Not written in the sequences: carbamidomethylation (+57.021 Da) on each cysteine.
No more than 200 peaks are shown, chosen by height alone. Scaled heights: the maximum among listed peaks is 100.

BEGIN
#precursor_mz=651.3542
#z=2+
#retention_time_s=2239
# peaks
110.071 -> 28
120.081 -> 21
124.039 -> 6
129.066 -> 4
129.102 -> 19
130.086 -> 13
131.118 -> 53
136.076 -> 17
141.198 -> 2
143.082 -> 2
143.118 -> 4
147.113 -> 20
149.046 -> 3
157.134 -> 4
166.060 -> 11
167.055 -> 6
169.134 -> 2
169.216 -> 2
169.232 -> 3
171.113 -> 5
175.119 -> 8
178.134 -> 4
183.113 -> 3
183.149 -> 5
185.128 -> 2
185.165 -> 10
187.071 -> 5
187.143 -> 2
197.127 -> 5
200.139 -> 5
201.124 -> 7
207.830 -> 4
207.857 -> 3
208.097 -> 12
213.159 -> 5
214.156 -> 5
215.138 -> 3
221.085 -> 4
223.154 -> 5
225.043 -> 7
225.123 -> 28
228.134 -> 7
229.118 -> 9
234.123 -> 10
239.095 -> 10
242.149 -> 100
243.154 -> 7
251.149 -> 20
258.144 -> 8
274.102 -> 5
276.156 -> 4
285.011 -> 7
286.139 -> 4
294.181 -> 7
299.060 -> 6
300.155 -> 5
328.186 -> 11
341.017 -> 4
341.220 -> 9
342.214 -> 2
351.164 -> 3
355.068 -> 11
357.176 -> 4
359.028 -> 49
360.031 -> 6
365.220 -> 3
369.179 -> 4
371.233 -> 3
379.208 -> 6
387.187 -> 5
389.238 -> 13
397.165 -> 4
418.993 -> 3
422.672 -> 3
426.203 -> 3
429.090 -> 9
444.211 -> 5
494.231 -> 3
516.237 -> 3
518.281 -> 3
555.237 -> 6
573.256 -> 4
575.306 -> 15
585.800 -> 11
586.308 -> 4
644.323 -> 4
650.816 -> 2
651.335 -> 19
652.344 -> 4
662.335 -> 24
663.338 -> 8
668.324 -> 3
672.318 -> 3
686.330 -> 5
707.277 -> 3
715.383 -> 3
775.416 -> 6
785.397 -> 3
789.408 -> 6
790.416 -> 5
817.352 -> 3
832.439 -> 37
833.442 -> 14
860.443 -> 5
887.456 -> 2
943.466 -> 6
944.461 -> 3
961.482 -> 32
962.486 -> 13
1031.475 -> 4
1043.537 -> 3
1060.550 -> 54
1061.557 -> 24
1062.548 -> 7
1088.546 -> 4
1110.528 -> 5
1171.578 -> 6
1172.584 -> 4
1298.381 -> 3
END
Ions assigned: 147.113 y1 +K, 276.156 y2 +E, 389.238 y3 +L, 518.281 y4 +E, 575.306 y5 +G, 662.335 y6 +S, 775.416 y7 +L, 832.439 y8 +G, 961.482 y9 +E, 1060.550 y10 +V, 242.149 b2 +LQ, 341.220 b3 +V, 129.102 y1-H2O, 130.086 y1-NH3, 258.144 y2-H2O, 644.323 y6-H2O, 379.208 y7-H2O²⁺, 943.466 y9-H2O, 1171.578 y11-NH3, 585.800 y11-H2O²⁺, 225.123 b2-NH3, 214.156 a2, 143.118 int(GL-CO), 171.113 int(GL), 183.113 int(LS-H2O), 187.071 int(EG), 200.139 int(QV-CO), 201.124 int(LS), 228.134 int(QV), 229.118 int(VE), 274.102 int(SGE), 286.139 int(VEG), 300.155 int(EGL), 357.176 int(QVE), 387.187 int(EGLS), 243.154 b2 M+1, 663.338 y6 M+1, 833.442 y8 M+1, 944.461 y9-H2O M+1, 962.486 y9 M+1, 1061.557 y10 M+1, 1172.584 y11-NH3 M+1
Sequences that fit:
1. LQVEGLSGELEK: 99%
Modifications: none
Precursor mass error: +4.9 ppm
Cleavages seen: 10 of 11
Order not shown by the fragments: L1-Q2

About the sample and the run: Proteolysis was carried out with trypsin. Instrument: Q Exactive; fragmentation: HCD.